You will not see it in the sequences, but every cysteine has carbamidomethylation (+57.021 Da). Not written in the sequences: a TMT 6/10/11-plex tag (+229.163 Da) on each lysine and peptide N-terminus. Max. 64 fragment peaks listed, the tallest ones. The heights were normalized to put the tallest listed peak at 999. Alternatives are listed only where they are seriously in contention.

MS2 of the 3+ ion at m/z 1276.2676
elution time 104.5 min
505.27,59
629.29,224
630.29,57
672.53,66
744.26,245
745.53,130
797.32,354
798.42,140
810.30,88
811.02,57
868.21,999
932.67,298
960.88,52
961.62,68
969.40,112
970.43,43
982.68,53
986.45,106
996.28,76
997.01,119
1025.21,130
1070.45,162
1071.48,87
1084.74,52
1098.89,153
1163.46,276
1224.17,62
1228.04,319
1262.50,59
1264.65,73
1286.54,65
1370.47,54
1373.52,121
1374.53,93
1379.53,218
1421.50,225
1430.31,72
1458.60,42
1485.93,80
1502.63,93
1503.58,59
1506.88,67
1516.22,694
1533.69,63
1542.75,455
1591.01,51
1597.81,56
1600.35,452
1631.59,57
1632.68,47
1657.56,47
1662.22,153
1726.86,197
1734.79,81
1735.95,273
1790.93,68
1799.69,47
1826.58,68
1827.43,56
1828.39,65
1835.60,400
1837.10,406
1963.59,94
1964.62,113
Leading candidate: QGVDDIEKFEDEGAGFEESSETGDYEEK (confidence 0.99)
PTMs: only the fixed ones
Calculated monoisotopic mass: 3825.7837 Da
Precursor error: -0.7 ppm
Intensity explained: 56%
Organism: Mus musculus
Observed mass: 3825.781 Da
Residues whose order the peaks leave open: Q1-D4, I6-E7, F9-E10, S20-E21, Y25-E26, E27-K28
Fragment assignments:
868.21  b11^2+
1835.60  y14
797.32  y4
1228.04  b18^2+
932.67  b12^2+
1163.46  b17^2+
744.26  b5
629.29  b4
1379.53  b21^2+
1070.45  y7
1098.89  b16^2+
1662.22  b26^2+
798.42  y4 isotope
1025.21  b15^2+
1373.52  y10
969.40  y6
986.45  b7
1374.53  y10 isotope
1502.63  y11
810.30  b10^2+
1071.48  y7 isotope
1734.79  b11
996.28  b14^2+
672.53  b8^2+
1286.54  y9
1503.58  y11 isotope
505.27  y2
1631.59  y12
630.29  b4 isotope
960.88  b13^2+
1632.68  y12 isotope
970.43  y6 isotope
1458.60  b23^2+

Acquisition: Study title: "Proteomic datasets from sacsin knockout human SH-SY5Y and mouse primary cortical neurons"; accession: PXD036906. The origin of the sample is Mus musculus. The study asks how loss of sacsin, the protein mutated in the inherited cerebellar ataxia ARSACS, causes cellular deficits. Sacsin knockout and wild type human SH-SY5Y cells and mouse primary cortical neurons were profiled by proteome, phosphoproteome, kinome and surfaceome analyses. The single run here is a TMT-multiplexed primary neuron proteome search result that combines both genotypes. Peptides were produced with trypsin as the protease. The data were collected using CID fragmentation. Expect fragment mass errors of up to 0.5 m/z.